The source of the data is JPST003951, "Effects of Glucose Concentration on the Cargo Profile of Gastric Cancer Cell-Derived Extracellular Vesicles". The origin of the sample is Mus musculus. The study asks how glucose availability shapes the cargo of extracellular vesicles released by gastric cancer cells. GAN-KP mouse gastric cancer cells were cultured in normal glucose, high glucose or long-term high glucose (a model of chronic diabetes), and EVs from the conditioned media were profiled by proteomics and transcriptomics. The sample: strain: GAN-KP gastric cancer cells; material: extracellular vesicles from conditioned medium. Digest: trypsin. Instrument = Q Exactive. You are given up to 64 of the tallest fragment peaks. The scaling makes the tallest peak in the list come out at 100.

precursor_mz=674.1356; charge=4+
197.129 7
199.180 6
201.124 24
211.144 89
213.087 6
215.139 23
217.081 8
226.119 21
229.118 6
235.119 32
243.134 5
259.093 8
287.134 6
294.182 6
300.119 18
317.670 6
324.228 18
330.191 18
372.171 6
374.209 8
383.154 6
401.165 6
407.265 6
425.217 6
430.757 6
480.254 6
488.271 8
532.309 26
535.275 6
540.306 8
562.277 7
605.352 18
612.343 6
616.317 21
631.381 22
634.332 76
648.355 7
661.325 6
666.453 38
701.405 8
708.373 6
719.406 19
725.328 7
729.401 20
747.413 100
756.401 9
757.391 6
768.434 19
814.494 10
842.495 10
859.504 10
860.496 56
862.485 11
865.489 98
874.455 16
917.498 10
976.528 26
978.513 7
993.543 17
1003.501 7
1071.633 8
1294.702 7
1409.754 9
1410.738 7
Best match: HPLTGQLLPLITDTTVQPHVGTGAVK
Probability: 90%
Modifications: none; Formula: C121H201N33O36; Matched intensity: 72%; Backbone bonds with an ion: 11 of 25; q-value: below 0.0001; Organism: Mus musculus; Residues the ladder does not order: H1-P2, L3-Q6, P9-T12, T14-V16, G21-K26
What each peak is:
int LT-H2O	197.129
int TV	201.124
int PL	211.144
int LT	215.139
int TD	217.081
int QP	226.119
b2	235.119
int TGQ	287.134
b6++	317.670
int LLP	324.228
b3-H2O	330.191
b7++	374.209
b8++	430.757
b5-H2O	488.271
y6	532.309
int PLITD	540.306
b6-H2O	616.317
y7	631.381
b6	634.332
b7-H2O	729.401
b7	747.413
y8	768.434
b8-H2O	842.495
b8	860.496
y9	865.489
y18++	917.498
y10-NH3	976.528
y10	993.543
y13	1294.702
y14	1409.754